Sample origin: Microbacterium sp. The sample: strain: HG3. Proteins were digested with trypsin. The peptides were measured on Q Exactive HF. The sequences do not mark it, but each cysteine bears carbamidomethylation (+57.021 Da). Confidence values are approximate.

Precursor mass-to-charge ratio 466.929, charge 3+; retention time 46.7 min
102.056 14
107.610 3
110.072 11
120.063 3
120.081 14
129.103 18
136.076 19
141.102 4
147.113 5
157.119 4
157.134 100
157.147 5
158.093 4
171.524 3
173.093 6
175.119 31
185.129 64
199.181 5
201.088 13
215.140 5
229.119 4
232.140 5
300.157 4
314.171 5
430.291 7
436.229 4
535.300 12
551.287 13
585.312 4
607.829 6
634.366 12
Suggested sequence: ALIAELDAGDRVR
Reliability: 0.90
Modifications: none; Explained intensity: 67%; Cleavages seen: 4 of 12; Precursor neutral mass: 1397.765 Da
Fragment assignments: imm. E at 102.06, a2 at 157.13, y1-NH3 at 158.09, int. AE-CO at 173.09, y1 at 175.12, b2 at 185.13, int. AE at 201.09, int. LD at 229.12, int. LDA at 300.16, int. IAE at 314.17, y3 at 430.29, y10 2+ at 551.29, y5-NH3 at 585.31, y11 2+ at 607.83